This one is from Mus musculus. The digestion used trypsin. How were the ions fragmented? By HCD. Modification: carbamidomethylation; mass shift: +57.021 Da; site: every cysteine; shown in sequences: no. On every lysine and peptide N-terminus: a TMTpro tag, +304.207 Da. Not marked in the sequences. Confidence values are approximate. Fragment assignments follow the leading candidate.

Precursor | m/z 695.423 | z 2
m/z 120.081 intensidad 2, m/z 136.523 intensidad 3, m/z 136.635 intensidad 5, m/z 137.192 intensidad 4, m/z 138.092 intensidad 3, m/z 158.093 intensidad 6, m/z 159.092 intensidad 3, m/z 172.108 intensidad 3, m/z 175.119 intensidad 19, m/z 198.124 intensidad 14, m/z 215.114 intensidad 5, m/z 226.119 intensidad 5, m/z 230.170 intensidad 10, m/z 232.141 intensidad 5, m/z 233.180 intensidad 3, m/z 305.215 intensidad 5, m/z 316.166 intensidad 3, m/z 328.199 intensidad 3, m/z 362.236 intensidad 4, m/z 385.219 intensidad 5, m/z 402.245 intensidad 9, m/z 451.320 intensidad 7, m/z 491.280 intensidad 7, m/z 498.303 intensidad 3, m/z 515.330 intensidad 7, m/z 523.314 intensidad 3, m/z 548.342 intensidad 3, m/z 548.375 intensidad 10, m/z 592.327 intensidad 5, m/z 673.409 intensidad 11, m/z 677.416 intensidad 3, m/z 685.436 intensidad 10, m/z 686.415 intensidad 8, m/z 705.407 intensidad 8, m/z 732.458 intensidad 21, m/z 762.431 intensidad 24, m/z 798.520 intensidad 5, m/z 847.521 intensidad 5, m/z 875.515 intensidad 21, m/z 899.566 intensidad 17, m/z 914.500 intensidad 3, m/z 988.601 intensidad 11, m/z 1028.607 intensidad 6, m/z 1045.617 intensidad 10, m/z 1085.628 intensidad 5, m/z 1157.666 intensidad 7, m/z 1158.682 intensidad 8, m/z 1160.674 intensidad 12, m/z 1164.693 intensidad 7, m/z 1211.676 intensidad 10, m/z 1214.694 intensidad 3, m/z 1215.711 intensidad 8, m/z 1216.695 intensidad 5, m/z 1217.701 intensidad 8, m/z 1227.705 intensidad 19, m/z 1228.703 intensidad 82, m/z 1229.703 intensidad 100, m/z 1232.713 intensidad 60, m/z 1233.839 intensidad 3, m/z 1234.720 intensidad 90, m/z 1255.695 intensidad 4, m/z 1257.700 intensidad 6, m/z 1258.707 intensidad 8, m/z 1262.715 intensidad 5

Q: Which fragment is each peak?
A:
175.119: y(1) +R
232.141: y(2) +G
402.245: y(4) +GL
515.330: y(5) +I
685.436: y(7) +GI
798.520: y(8) +L
899.566: y(9) +T
1028.607: y(10) +E
362.236: b(1) +G
491.280: b(2) +E
592.327: b(3) +T
705.407: b(4) +L
762.431: b(5) +G
875.515: b(6) +I
988.601: b(7) +I
1045.617: b(8) +G
158.093: y(1)-NH3
215.114: y(2)-NH3
328.199: y(3)-NH3
385.219: y(4)-NH3
498.303: y(5)-NH3
677.416: a(4)
847.521: a(6)
686.415: prec-H2O^2
305.215: tag ion

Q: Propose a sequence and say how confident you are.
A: {"GETLGIIGLGR": "99%"}